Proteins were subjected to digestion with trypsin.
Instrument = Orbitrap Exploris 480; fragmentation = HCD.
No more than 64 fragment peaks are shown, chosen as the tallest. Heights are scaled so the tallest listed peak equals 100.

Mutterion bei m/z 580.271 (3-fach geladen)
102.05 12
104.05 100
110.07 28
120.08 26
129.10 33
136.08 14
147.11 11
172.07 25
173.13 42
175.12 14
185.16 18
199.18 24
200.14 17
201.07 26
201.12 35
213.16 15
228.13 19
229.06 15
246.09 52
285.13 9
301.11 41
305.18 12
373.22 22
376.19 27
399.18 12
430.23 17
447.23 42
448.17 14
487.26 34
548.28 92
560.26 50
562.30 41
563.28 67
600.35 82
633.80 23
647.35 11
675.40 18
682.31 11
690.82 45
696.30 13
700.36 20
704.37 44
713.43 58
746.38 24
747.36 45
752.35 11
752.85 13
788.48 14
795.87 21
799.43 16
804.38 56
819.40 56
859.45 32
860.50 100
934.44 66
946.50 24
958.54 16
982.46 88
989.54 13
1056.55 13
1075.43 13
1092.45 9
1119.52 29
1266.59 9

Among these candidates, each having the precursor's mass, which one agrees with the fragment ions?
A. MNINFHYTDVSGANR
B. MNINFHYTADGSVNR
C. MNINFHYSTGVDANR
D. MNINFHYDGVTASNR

Answer D: MNINFHYDGVTASNR.

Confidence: 99%
Peak annotations:
- imm M, 104.05
- imm H, 110.07
- imm F, 120.08
- imm Y, 136.08
- internal-VT-CO, 173.13
- y1, 175.12
- internal-NI-CO, 200.14
- internal-VT, 201.12
- internal-NI, 228.13
- b2-NH3, 229.06
- b2, 246.09
- internal-FH, 285.13
- y3, 376.19
- internal-NFH, 399.18
- y4, 447.23
- y5, 548.28
- y10 2+, 560.26
- y11 2+, 633.80
- y6, 647.35
- b12 2+, 682.31
- y12 2+, 690.82
- y7, 704.37
- y13 2+, 747.36
- y14-NH3 2+, 795.87
- y14 2+, 804.38
- y8, 819.40
- y9, 982.46
- b9-NH3, 1075.43
- b9, 1092.45
- y10, 1119.52
- y11, 1266.59